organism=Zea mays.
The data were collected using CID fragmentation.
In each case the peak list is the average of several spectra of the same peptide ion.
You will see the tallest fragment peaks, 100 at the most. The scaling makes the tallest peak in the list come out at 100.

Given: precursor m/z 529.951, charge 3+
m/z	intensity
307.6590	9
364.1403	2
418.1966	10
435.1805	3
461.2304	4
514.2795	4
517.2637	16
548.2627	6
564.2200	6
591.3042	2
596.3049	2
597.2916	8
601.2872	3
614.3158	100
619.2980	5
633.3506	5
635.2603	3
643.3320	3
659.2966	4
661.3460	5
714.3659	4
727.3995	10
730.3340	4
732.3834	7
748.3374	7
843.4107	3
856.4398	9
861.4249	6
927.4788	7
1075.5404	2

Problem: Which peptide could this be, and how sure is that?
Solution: AILSEFAEIPVENR
Confidence in the match: 99%

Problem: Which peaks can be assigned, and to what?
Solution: 307.66 y5 2+; 364.14 internal SEF; 418.20 y3; 435.18 internal SEFA; 461.23 internal FAEI; 514.28 b5; 517.26 y4; 596.30 y5-H2O; 597.29 y5-NH3; 614.32 y5; 633.35 a6; 643.33 b6-H2O; 661.35 b6; 714.37 b7-H2O; 727.40 y6; 732.38 b7; 843.41 b8-H2O; 856.44 y7; 861.42 b8; 927.48 y8

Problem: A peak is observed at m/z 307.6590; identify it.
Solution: m/z: 307.6590 | Ion: y5 2+ | Description: the last 5 residues (PVENR), charge 2+

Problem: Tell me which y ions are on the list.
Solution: y3, y4, y5, y6, y7 and y8.

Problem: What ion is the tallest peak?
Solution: The signal at m/z 614.3158 corresponds to y5, namely the last 5 residues (PVENR), charge 1+.

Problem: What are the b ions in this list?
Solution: b5, b6, b7 and b8.